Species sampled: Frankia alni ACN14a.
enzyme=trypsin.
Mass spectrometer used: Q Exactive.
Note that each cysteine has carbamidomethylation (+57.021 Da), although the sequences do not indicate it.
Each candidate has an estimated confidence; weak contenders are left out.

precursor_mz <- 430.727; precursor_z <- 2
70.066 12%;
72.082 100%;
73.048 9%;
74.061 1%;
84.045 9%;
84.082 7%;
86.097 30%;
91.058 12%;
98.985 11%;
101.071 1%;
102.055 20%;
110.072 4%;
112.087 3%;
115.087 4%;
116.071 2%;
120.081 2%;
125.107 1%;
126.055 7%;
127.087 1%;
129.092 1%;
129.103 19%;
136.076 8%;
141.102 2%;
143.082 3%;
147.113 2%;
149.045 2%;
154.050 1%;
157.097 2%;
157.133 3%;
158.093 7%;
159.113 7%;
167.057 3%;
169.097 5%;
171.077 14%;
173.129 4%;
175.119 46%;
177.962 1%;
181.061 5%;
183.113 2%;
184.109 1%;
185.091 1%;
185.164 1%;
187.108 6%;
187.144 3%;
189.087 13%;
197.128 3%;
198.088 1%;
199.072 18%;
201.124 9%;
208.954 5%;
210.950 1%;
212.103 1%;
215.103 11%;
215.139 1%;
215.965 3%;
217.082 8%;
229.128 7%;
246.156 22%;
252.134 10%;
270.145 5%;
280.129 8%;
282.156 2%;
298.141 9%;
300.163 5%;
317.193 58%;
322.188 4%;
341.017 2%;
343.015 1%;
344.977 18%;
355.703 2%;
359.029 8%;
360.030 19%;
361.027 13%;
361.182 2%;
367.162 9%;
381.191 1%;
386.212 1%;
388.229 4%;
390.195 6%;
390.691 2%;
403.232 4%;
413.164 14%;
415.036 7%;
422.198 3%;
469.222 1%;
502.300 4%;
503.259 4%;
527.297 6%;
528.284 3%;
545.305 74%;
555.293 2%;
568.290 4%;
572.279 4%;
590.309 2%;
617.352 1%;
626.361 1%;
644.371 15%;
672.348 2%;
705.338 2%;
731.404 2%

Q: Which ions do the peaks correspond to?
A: 175.119 y1+ +R, 246.156 y2+ +A, 317.193 y3+ +A, 545.305 y5+ +DL, 644.371 y6+ +V, 731.404 y7+ +S, 217.082 b2+ +ES, 158.093 y1-NH3+, 229.128 y2-NH3+, 300.163 y3-NH3+, 527.297 y5-H2O+, 626.361 y6-H2O+, 199.072 b2-H2O+, 298.141 b3-H2O+, 413.164 b4-H2O+, 102.055 a1+, 189.087 a2+, 115.087 internal-AA-CO, 143.082 internal-AA, 159.113 internal-SV-CO, 169.097 internal-SV-H2O, 187.108 internal-SV, 215.103 internal-VD, 72.082 imm(V), 84.045 imm(E-H2O), 86.097 imm(L/I), 112.087 imm(R-NH3)

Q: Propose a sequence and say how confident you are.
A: ESVDLAAR (confidence 0.99)

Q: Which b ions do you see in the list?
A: b2.

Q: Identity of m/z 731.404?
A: m/z 731.404 is identified as y7+, representing the last 7 residues (SVDLAAR), charge 1+.